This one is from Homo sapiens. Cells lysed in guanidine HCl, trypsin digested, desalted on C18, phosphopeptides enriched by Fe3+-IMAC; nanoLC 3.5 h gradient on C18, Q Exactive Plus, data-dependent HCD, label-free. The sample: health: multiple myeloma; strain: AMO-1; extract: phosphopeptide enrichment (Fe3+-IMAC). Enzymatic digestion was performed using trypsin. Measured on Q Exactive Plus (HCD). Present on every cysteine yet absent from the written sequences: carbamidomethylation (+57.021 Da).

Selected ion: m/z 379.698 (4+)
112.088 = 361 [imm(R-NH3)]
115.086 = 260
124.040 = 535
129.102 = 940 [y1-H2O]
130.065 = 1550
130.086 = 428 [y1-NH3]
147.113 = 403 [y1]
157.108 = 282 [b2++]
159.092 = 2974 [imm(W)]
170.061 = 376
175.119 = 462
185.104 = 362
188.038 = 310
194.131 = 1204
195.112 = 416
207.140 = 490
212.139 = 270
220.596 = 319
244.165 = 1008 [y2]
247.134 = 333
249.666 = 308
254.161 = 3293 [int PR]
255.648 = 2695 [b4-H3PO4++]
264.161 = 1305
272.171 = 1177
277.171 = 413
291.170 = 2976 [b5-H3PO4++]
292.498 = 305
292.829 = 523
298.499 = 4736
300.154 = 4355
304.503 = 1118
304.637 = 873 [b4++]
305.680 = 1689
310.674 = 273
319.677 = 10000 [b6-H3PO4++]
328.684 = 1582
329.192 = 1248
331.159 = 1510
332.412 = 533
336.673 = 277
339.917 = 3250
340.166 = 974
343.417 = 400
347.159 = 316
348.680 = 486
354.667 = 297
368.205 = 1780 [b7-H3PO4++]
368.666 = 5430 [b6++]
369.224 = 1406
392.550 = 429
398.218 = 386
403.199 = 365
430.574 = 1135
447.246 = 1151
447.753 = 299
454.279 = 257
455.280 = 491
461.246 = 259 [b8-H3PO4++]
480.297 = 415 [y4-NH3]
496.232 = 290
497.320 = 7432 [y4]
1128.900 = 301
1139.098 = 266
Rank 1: RRQS[Phospho]AGPWPRPK
Match probability: 0.99
Mods: phosphorylation on S4
Formula: C63H103N24O18P
Calculated mass: 1514.7620 Da
Matched intensity: 50%
Bond coverage: 6 of 11
From protein: RAS protein activator like-3 (RASAL3, Q86YV0)
Species: Homo sapiens
Measured neutral mass: 1514.763 Da
Residues whose order the peaks leave open: Q3-S4, A5-G6, P7-W8, P9-R10